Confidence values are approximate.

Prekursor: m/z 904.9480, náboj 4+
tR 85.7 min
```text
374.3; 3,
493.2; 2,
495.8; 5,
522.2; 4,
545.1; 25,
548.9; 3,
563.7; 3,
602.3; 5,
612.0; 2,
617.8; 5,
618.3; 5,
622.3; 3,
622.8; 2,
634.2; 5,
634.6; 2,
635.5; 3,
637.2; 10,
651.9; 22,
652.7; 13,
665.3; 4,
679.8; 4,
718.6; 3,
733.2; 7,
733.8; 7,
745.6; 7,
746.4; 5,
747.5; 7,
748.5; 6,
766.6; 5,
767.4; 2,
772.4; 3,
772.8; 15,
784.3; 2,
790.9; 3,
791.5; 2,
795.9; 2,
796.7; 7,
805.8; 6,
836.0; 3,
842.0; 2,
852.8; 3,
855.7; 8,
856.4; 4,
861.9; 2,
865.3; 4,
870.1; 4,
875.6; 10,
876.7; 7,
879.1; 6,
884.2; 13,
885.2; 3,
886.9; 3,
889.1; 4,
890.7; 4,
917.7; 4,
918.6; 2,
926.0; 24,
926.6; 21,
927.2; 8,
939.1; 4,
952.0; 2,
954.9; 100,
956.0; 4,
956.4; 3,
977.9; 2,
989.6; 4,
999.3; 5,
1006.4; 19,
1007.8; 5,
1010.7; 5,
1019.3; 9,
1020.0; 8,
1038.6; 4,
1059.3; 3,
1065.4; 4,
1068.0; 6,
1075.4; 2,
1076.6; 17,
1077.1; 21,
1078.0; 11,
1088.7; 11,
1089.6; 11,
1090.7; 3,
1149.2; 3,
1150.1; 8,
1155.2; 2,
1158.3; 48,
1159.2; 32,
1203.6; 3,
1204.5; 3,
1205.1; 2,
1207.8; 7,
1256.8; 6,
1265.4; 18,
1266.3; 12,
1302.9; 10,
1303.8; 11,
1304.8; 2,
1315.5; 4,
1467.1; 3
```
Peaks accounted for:
ion	m/z
y13++	926.0
y14++ +G	954.9
y15++ +E	1019.3
y16++ +D	1076.6
y17++ +Y	1158.3
y17+++	772.8
y18++ +V	1207.8
y19++ +D	1265.4
b4+	747.5
b5+ +Q	875.6
b6+ +N	989.6
b7+ +V	1088.7
b7++	545.1
b8+ +D	1203.6
b9+ +V	1302.9
b9++	651.9
b13++	884.2
b8+ iso1	1204.5
Best hit: [+304.2071]-SIEIQNVDVYDEGPYTC[+57.0215]SVQTDNHPK[+304.2071] (0.99)
Mods: a TMTpro tag on the N-terminus, carbamidomethylation on C17 and a TMTpro tag on K26
Calculated monoisotopic mass: 3615.7648 Da
Precursor mass error: -0.5 ppm
Explained intensity: 43%
Bond coverage: 10 of 25
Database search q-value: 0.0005
Protein: Neurotrimin (Ntm, Q99PJ0)
Protein positions: 99-124
Order not fixed by the main ion series: S1-I4, P14-K26

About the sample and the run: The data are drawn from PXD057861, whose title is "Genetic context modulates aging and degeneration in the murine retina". Taxonomy: Mus musculus. The sample: material: retina; mixed conditions: nine mouse strains at 4, 12 and 18 months, both sexes, plus pooled carrier channel. Enzyme used for proteolysis: trypsin. The mass spectrometer used was Orbitrap Eclipse, with CID as the fragmentation method. Fragment tolerance: 0.5 m/z.